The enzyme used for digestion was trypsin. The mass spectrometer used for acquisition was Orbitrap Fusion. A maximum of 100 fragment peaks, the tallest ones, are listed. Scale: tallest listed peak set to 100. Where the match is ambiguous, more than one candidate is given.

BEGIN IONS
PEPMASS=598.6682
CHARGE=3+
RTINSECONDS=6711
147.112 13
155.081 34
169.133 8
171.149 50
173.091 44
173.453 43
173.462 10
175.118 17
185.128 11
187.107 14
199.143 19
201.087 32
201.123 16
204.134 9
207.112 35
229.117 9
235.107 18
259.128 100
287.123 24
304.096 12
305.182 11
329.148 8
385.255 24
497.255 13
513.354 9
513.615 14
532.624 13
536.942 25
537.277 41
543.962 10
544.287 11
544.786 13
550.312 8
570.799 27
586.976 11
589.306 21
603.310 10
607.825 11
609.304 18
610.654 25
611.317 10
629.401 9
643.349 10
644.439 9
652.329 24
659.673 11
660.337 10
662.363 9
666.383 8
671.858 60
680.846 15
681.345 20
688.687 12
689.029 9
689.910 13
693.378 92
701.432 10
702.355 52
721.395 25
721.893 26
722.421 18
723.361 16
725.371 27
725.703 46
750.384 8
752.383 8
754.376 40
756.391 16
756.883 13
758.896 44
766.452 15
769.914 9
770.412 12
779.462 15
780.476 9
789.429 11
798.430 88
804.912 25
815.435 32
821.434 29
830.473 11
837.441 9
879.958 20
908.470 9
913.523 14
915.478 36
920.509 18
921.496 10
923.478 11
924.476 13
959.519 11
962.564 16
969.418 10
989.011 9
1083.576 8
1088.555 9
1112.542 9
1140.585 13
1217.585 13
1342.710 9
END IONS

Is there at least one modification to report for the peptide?
No modifications to list.

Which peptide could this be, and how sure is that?
#1 VVGPVGADSVFHLALQGK (prob. 0.99)

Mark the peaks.
147.112 y1, 171.149 a2, 187.107 y2-NH3, 199.143 b2, 204.134 y2, 513.615 y15 3+, 532.624 y16 3+, 550.312 y10 2+, 607.825 y11 2+, 629.401 y6, 643.349 y12 2+, 671.858 y13 2+, 721.395 y14 2+, 721.893 y14 2+ isotope, 766.452 y7, 769.914 y15 2+, 770.412 y15 2+ isotope, 789.429 y16-H2O 2+, 798.430 y16 2+, 815.435 b17-H2O 2+, 913.523 y8, 1342.710 y13